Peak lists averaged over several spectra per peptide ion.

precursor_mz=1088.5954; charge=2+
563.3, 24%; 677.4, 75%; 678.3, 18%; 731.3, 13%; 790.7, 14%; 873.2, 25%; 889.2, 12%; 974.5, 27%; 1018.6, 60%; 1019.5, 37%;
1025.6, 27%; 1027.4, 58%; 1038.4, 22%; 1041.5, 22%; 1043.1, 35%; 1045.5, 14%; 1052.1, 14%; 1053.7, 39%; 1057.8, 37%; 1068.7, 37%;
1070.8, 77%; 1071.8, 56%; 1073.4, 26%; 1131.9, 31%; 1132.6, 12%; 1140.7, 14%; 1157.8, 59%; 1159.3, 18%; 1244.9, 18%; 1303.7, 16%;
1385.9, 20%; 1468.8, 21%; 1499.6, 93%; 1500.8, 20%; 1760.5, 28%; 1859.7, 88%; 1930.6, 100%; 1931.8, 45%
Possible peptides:
1. Q(-17.03)LM(+15.99)VFGVVTAIDLLNFVAAR [almost certain]
PTMs: cyclisation to pyroglutamate on Q1 and oxidation on M3 | Formula: C101H162N24O27S | Calculated mass: 2175.1762 Da | Bonds covered: 7 of 19 | Source protein: Cystathionine beta-synthase (Cbs, P32232) | Location: 537-556 | Species: Rattus norvegicus | Order taken from the database: Q1-V8, D12-L14, F16-V17, A18-R20
Labelled peaks: 563.3 -> y5, 677.4 -> y6 +N, 1018.6 -> y9 +DLL, 1303.7 -> y12 +TAI, 873.2 -> b8, 974.5 -> b9 +T, 1045.5 -> b10 +A, 1499.6 -> b14, 1859.7 -> b17 +NFV, 1027.4 -> b10-H2O, 678.3 -> y6 M+1, 1019.5 -> y9 M+1

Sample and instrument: Organism of origin: Rattus norvegicus. How were the ions fragmented? By CID. The fragment scans are low resolution (about ±0.5 m/z).